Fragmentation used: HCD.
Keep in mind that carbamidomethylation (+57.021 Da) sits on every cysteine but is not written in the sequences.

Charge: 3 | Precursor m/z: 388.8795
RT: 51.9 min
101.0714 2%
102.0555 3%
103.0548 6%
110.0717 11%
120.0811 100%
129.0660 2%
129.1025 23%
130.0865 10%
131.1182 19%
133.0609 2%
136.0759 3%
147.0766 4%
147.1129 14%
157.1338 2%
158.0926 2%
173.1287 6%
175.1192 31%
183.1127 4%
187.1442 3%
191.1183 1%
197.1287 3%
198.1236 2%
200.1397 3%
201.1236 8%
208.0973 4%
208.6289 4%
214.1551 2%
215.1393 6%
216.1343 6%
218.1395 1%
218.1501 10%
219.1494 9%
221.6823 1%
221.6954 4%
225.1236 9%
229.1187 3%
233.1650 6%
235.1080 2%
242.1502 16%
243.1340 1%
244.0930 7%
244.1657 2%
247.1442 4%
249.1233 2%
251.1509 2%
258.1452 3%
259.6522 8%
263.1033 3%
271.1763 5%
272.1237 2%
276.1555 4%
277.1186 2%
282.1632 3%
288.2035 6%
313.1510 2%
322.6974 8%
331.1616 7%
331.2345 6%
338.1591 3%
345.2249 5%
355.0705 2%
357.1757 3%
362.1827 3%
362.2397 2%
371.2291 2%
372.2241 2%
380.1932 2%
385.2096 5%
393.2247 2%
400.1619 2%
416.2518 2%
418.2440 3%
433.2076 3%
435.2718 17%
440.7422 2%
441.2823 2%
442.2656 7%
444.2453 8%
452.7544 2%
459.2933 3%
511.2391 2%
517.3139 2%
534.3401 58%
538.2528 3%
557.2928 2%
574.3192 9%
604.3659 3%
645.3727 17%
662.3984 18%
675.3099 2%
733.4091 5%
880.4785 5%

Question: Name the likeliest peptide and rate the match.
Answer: SKDIFDQLAK (90%); FFHAQVFIR (5%)

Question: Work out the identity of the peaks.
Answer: 120.08: F immonium, 129.10: y1-H2O, 147.11: y1, 130.09: y1-NH3, 218.15: y2, 574.32: y5, 444.25: b4, 201.12: y2-NH3, 331.16: b3, 442.27: y4-NH3, 216.13: b2, 331.23: y3, 459.29: y4, 200.14: y2-H2O, 357.18: int. DQL, 313.15: b3-H2O, 101.07: Q immonium, 416.25: a4, 198.12: b2-H2O, 557.29: y5-NH3, 441.28: y4-H2O